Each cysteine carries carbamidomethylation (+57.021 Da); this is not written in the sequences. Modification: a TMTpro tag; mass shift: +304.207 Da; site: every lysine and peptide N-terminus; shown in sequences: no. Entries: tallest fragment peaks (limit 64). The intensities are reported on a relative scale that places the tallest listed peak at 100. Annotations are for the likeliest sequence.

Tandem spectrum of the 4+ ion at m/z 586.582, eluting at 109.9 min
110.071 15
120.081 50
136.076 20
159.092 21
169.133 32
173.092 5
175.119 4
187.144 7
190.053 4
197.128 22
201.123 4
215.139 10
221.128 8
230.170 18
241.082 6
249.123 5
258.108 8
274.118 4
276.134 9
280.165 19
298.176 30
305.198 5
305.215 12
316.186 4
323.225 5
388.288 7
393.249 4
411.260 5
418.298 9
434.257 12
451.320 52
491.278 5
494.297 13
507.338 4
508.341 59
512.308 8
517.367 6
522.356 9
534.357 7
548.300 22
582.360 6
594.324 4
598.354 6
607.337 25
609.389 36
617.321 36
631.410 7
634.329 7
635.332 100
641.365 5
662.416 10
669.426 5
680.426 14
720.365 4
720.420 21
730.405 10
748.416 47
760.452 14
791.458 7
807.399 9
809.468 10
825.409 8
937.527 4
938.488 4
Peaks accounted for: 120.081 is F immonium, 169.133 is internal PV-CO, 173.092 is internal AT, 187.144 is internal TL-CO, 197.128 is internal PV, 201.123 is internal SI, 215.139 is internal TL, 221.128 is internal TF-CO, 249.123 is internal TF, 258.108 is internal QE, 276.134 is internal FQ, 280.165 is internal SIP-H2O, 298.176 is internal SIP, 305.198 is y3++, 305.215 is cleaved tag, 316.186 is internal TLT, 411.260 is internal IPVT, 434.257 is b1, 451.320 is y1, 491.278 is b2, 508.341 is y2, 512.308 is internal PVTLT, 548.300 is b3, 607.337 is a4, 609.389 is y3, 617.321 is b4-H2O, 635.332 is b4, 662.416 is y4-H2O, 680.426 is y4, 720.420 is a5, 730.405 is b5-H2O, 748.416 is b5, 791.458 is y5-H2O, 809.468 is y5, 937.527 is y6
Peptide candidates:
1. EGGSIPVTLTFQEATGK (99%)
Modifications: only the fixed ones
Elemental formula: C92[13C]14H173N21[15N]4O33
Monoisotopic mass: 2342.2979 Da
Explained intensity: 75%
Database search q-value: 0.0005
Protein: Cytosolic non-specific dipeptidase (CNDP2, Q96KP4)
Location: 414-430
Organism: Homo sapiens
Residues the ladder does not order: P6-F11

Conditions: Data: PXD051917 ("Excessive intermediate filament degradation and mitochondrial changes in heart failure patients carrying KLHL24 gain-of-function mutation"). The specimen is from Homo sapiens. The peptides result from digestion with trypsin. Instrument and fragmentation method: Orbitrap Exploris 480, HCD.